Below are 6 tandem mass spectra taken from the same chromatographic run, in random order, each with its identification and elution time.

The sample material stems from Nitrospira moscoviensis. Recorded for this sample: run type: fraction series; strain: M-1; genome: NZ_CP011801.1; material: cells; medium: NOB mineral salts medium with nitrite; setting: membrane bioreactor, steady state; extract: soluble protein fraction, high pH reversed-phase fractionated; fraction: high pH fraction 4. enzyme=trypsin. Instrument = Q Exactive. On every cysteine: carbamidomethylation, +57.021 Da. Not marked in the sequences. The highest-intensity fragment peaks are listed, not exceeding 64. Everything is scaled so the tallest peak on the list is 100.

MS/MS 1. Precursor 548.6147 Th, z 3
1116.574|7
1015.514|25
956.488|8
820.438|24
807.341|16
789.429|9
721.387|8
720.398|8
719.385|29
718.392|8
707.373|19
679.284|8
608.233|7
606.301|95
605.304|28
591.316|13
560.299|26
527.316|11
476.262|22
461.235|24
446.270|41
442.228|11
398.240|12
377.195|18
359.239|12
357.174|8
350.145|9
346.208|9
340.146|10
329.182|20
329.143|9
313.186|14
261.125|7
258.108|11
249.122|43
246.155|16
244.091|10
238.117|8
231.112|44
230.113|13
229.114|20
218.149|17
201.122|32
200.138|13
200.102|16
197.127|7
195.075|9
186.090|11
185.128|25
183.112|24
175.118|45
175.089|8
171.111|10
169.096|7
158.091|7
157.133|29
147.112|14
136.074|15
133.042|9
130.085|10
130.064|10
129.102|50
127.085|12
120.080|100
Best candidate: IAQEVEGPTICSLAR (near certain)
Explained peaks:
y1 175.12
y2 246.16
y3 359.24
y4 446.27
y5 606.30
y6 719.39
y7 820.44
b2 185.13
b3 313.19
b4 442.23
y1-NH3 158.09
y9-H2O 956.49
a2 157.13
internal AQE 329.14
internal QEV 357.17
imm. C(cam) 133.04
Another precursor seems to contribute: LDPAKTPEAIEVMAR, charge 3, m/z 547.63; its peaks: y3 377.20, y4 476.26, y5 605.30, y6 718.39, y7 789.43, y9 1015.51, y10 1116.57
Eluted at 55.6 min

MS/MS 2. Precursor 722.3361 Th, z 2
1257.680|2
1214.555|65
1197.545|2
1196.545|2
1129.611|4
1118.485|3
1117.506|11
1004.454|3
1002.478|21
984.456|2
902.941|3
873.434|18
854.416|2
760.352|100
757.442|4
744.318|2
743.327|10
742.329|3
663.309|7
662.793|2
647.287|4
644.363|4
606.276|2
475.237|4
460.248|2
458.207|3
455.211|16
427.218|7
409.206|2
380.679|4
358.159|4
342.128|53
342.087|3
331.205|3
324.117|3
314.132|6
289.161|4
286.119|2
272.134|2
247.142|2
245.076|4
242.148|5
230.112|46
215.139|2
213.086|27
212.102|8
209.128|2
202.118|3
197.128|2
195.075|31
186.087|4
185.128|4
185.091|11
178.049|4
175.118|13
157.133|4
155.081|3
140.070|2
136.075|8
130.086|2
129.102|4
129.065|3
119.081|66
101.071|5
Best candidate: TQPDELPGMWNR (near certain)
Explained peaks:
y1 175.12
y2 289.16
y3 475.24
y4 606.28
y6 760.35
y6²⁺ 380.68
y7 873.43
y8 1002.48
y9 1117.51
y10 1214.56
b2 230.11
y2-NH3 272.13
y6-NH3 743.33
y10-H2O 1196.55
b2-H2O 212.10
b2-NH3 213.09
a2 202.12
internal PG 155.08
internal DE 245.08
internal PGM 286.12
internal PDE-H2O 324.12
internal PDE 342.13
internal DEL 358.16
internal PDEL 455.21
imm. Q 101.07
y10-H2O isotope 1197.55
Another precursor seems to contribute: IAGAGTDVIAIEGVR, charge 2, m/z 721.40; its peaks: b2 185.13, b3 242.15, y3 331.21, y4 460.25, y11 1129.61, y13 1257.68
Eluted at 59.6 min

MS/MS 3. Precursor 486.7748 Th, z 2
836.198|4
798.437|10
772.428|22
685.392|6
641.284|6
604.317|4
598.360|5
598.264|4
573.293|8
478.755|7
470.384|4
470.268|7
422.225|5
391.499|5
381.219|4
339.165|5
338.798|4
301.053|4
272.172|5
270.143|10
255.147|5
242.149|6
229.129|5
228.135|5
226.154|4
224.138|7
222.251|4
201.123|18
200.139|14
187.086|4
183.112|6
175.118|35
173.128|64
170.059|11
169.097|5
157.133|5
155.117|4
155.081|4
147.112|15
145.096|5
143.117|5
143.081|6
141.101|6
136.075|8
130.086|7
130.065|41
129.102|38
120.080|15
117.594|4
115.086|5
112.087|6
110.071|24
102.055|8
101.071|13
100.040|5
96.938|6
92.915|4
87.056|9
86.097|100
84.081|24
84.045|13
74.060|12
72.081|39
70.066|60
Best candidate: SLSSLPNVR (very likely)
Explained peaks:
y1 175.12
y5 598.36
y6 685.39
y7 772.43
b2 201.12
b8 798.44
b2-H2O 183.11
b3-H2O 270.14
b5-H2O 470.27
a2 173.13
imm. P 70.07
imm. V 72.08
imm. L/I 86.10
imm. N 87.06
imm. R-NH3 112.09
Eluted at 36.5 min

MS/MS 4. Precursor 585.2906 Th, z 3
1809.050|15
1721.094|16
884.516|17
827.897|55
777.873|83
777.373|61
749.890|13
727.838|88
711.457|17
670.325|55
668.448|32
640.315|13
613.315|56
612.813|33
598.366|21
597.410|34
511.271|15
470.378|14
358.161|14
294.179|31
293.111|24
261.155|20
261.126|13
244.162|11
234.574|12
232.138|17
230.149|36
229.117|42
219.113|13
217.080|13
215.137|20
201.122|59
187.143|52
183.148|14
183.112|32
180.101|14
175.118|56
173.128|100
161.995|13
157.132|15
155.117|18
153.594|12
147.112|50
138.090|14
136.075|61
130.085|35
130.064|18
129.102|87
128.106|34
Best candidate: VTVDDLERWEAAHGR (near certain)
Explained peaks:
y1 175.12
y2 232.14
y5 511.27
y6 640.32
y10²⁺ 612.81
y11²⁺ 670.33
y12²⁺ 727.84
y13²⁺ 777.37
y14²⁺ 827.90
b2 201.12
b2-H2O 183.11
a2 173.13
internal DLE 358.16
y13²⁺ isotope 777.87
Eluted at 60.2 min

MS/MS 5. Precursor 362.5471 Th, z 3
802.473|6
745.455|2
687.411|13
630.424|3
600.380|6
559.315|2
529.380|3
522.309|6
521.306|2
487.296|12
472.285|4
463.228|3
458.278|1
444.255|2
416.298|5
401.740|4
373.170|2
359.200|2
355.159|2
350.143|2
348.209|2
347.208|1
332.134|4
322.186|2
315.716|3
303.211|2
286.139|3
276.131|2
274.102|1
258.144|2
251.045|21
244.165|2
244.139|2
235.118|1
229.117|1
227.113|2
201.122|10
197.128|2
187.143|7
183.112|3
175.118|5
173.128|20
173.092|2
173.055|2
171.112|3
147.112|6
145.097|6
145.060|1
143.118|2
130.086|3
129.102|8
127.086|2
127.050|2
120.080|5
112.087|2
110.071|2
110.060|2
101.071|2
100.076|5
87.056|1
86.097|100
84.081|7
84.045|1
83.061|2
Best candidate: LGDLSISRPK (near certain)
Explained peaks:
y1 147.11
y2 244.17
y4 487.30
y5 600.38
y6 687.41
b2 171.11
b3 286.14
y1-H2O 129.10
y1-NH3 130.09
a2 143.12
a3 258.14
internal GD-CO 145.06
internal GD 173.06
internal LS-CO 173.13
internal LS-H2O 183.11
internal LS 201.12
internal DL 229.12
internal SR 244.14
internal GDLS 373.17
internal SISR 444.26
imm. K-NH3 84.08
imm. L/I 86.10
imm. R-NH3 112.09
Another precursor seems to contribute: ATLGDTIIKR, charge 3, m/z 363.22; its peaks: b2 173.09, y1 175.12, y2 303.21, y3 416.30, y4 529.38, y5 630.42, y6 745.46, y7 802.47
Eluted at 30.3 min

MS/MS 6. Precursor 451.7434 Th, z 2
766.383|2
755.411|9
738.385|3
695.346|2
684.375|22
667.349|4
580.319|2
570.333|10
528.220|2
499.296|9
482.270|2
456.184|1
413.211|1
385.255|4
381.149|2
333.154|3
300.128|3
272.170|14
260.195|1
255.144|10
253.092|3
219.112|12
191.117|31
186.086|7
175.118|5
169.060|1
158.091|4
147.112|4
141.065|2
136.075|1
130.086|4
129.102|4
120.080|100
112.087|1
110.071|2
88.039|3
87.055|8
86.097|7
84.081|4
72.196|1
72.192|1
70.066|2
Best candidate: FANANIPR (near certain)
Explained peaks:
y1 175.12
y2 272.17
y3 385.26
y4 499.30
y5 570.33
y6 684.38
y7 755.41
b2 219.11
b3 333.15
y1-NH3 158.09
y2-NH3 255.14
y4-NH3 482.27
y6-NH3 667.35
y7-NH3 738.39
a2 191.12
internal AN 186.09
internal NAN 300.13
internal NANI 413.21
imm. P 70.07
imm. L/I 86.10
imm. N 87.06
imm. R-NH3 112.09
imm. F 120.08
Eluted at 27.8 min